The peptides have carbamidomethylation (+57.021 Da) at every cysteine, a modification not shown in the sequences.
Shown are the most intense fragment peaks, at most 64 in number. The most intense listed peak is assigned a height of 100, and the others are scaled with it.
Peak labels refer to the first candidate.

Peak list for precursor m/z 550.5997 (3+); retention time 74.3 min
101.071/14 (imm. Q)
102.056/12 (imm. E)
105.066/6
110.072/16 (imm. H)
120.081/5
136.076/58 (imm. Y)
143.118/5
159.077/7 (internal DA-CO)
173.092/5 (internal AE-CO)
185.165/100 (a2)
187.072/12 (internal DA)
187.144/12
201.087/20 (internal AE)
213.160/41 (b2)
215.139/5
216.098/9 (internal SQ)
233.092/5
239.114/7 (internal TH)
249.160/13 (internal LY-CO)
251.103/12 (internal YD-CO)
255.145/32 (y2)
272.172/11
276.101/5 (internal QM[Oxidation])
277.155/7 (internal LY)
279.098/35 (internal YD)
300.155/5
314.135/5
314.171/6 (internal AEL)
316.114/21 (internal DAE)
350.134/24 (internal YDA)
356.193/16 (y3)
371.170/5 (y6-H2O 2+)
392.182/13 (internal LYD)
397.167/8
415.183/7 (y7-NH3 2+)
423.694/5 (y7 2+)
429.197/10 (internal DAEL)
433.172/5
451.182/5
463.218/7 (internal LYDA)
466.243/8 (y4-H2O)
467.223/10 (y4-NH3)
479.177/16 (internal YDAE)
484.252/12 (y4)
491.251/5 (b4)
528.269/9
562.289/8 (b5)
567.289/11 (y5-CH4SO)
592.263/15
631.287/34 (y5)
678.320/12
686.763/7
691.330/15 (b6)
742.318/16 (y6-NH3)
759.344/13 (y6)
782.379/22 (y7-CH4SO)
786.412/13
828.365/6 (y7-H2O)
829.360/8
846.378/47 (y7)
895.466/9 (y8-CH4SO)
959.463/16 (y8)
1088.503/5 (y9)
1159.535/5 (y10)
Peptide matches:
* VLYDAELSQM[Oxidation]QTHV | high
Theoretical neutral mass: 1648.7767 Da | Precursor mass error: +0.4 ppm | Matched intensity: 85% | Stretches of unproven order: V1-L2, Y3-D4, H13-V14

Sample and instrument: Species: Homo sapiens. Spectra were acquired by HCD fragmentation.